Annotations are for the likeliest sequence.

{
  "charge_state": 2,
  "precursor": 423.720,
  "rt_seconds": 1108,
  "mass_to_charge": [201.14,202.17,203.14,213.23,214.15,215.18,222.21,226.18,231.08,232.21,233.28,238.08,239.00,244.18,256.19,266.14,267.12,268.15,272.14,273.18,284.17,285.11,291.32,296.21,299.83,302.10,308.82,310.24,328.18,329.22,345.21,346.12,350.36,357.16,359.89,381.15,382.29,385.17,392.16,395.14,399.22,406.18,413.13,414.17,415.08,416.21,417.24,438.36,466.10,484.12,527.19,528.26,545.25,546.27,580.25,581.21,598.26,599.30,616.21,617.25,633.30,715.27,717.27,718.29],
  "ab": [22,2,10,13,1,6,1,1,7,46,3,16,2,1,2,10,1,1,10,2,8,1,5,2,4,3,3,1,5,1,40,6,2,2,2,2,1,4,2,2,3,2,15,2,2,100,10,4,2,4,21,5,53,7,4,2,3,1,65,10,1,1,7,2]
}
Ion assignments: {"a2": 203.14, "b2": 231.08, "y2": 232.21, "b3-H2O": 284.17, "b3": 302.10, "y6++": 308.82, "y3-NH3": 328.18, "y3": 345.21, "y4-NH3": 399.22, "b4-H2O": 413.13, "b4-H2O isotope": 414.17, "y4": 416.21, "y4 isotope": 417.24, "b5-H2O": 484.12, "y5-H2O": 527.19, "y5": 545.25, "y5 isotope": 546.27, "y6": 616.21, "y6 isotope": 617.25, "y7": 717.27, "y7 isotope": 718.29}
Likeliest peptide: ETAEALGR 0.99
Calculated mass: 845.4243 Da
Protein match: Glycine--tRNA ligase beta subunit (glyS, P54381)
Precursor neutral mass: 845.425 Da
Order not shown by the fragments: G7-R8

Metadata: The sample was taken from Bacillus subtilis subsp. subtilis NCIB 3610 = ATCC 6051 = DSM 10. Conditions of this sample: strain: NCIB 3610; material: pellicle biofilm cells; time: 32 h. Protease used: trypsin. Fragment ions were generated by HCD. Fragment tolerance: 0.5 m/z.